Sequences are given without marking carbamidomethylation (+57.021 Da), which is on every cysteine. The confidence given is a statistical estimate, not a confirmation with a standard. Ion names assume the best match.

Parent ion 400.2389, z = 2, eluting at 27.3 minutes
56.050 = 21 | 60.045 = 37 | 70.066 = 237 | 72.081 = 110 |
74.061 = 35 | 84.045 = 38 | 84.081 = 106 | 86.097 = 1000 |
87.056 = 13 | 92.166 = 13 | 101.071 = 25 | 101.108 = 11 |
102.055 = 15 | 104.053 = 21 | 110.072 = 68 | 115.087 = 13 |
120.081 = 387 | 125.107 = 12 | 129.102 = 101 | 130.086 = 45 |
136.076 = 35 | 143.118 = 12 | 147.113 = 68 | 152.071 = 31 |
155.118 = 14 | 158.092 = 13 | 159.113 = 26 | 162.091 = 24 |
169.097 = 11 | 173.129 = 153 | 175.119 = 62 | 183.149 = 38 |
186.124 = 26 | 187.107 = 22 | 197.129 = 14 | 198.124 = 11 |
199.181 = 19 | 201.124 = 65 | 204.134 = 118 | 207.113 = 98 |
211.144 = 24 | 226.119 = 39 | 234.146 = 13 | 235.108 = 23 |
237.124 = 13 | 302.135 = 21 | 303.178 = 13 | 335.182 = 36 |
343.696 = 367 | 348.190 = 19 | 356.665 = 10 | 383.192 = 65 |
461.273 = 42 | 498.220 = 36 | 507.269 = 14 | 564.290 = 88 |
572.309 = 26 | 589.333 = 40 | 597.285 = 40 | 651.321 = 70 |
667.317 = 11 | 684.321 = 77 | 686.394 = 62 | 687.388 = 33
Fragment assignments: 147.113 = y1 +K, 234.146 = y2 +S, 348.190 = y3 +N, 461.273 = y4 +L, 589.333 = y5 +Q, 686.394 = y6 +P, 343.696 = y6(2+), 211.144 = b2 +LP, 129.102 = y1-18, 130.086 = y1-17, 572.309 = y5-17, 335.182 = y6-17(2+), 183.149 = a2, 198.124 = int(PQ-28), 226.119 = int(PQ), 60.045 = immonium S, 70.066 = immonium P, 84.045 = immonium Q-17, 84.081 = immonium K-17, 86.097 = immonium L/I, 87.056 = immonium N, 101.071 = immonium Q, 101.108 = immonium K
Top candidate: LPQLNSK 0.98
Mass error: +4.1 ppm
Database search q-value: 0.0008
Neutral mass: 798.463 Da
Residues whose order the peaks leave open: none

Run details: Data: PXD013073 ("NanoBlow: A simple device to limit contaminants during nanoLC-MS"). Sample source (organism): Mus musculus. Sample details: material: brain tryptic digest; dose: 100 ng peptide injected. The proteins had been digested by trypsin. The instrument in this experiment was Q Exactive; ions were fragmented by HCD.